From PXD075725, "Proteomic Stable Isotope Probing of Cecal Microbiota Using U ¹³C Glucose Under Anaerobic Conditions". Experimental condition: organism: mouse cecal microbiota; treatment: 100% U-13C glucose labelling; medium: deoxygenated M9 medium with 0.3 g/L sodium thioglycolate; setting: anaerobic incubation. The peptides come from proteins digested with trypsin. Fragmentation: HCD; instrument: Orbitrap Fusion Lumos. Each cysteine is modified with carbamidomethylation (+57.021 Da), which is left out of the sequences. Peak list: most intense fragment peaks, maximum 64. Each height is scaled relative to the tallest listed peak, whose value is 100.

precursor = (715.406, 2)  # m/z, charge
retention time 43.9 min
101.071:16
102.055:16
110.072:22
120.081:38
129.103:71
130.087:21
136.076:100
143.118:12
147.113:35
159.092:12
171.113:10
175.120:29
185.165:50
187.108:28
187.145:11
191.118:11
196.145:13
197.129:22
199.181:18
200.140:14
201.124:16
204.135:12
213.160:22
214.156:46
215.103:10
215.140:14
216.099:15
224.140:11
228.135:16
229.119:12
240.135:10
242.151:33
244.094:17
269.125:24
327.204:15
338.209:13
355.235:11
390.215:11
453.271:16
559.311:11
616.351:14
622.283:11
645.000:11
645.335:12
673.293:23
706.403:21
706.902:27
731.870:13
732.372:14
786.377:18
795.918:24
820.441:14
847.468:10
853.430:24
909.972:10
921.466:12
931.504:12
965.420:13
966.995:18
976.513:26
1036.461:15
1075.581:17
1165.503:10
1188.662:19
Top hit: QILVEESLKGWK
Conf.: 99%
Other candidates: none close
Modified residues: none | Molecular formula: C66H108N16O19 | Cleavages seen: 6 of 11 | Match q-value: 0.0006 | Measured neutral mass: 1428.797 Da
Ion assignments:
101.071  a1
102.055  imm(E)
129.103  y1-H2O
130.087  y1-NH3
147.113  y1
159.092  imm(W)
214.156  a2
224.140  b2-H2O
242.151  b2
338.209  b3-NH3
355.235  b3
390.215  y3
706.403  p-H2O^2
706.902  p-H2O^2 isotope
847.468  y7
976.513  y8
1075.581  y9
1188.662  y10